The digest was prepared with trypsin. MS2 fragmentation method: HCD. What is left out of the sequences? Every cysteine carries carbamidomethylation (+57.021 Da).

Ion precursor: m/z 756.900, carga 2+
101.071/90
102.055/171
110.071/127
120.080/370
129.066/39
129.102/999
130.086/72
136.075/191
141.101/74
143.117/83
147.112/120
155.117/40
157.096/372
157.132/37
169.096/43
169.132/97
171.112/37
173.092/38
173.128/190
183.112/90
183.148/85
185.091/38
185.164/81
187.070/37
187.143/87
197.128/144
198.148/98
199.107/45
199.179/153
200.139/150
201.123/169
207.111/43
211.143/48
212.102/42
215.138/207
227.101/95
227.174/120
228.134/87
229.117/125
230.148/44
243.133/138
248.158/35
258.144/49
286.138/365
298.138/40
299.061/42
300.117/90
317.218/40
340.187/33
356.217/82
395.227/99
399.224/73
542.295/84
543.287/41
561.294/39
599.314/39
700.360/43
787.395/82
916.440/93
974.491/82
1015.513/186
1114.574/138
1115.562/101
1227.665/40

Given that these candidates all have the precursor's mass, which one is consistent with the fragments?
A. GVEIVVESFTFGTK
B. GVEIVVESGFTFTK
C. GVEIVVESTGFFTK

C (GVEIVVESTGFFTK).

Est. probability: 99%
Fragment annotation: {"102.055": "imm. E", "120.080": "imm. F", "129.102": "a2", "130.086": "y1-17", "147.112": "y1", "157.096": "b2", "201.123": "internal-VE-28", "215.138": "internal-EI-28", "229.117": "internal-VE", "230.148": "y2-18", "243.133": "internal-EI", "248.158": "y2", "258.144": "a3", "286.138": "b3", "395.227": "y3", "399.224": "b4", "542.295": "y4", "599.314": "y5", "700.360": "y6", "787.395": "y7", "916.440": "y8", "1015.513": "y9", "1114.574": "y10", "1227.665": "y11"}